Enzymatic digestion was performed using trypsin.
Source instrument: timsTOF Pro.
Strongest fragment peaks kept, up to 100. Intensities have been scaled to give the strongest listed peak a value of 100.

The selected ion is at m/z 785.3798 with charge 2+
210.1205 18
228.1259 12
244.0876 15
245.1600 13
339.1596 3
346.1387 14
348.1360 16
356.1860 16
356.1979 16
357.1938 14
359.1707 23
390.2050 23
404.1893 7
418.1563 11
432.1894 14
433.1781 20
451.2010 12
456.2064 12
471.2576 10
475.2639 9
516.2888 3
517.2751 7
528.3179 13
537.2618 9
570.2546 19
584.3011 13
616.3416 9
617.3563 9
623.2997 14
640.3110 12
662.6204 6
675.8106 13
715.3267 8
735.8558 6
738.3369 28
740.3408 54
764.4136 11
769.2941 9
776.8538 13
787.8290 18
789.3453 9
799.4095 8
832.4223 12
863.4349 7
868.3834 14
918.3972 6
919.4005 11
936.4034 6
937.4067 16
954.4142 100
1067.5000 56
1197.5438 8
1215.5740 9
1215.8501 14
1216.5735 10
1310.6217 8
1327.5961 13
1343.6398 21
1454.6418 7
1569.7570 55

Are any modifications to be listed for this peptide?
No, none.

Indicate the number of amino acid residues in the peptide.
Residues: 13.

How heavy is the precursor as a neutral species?
Taking the proton mass 1.00728 off the m/z and then multiplying by 2 gives 1568.745 Da.

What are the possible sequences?
VQQFISENSFENK
Match confidence: 99%

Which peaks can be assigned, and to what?
y8 (954.41) | y9 (1067.50) | prec (1569.76) | y6 (738.34) | y3 (390.21) | b2-H2O (210.12) | y8-NH3 (937.41) | b3 (356.20) | prec-NH3 2+ (776.85) | b7 (832.42) | internal SENS (418.16) | y4 (537.26) | b5 (616.34) | y10-NH3 (1197.54) | internal QQFI (517.28) | y12 2+ (735.86) | y8-H2O (936.40) | b3-NH3 (339.16)

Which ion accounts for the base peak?
At m/z 954.4142 the ion is y8, which denotes the last 8 residues (SENSFENK), charge 1+.

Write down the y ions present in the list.
y3, y4, y6, y8, y9 and y12.

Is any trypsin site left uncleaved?
None present.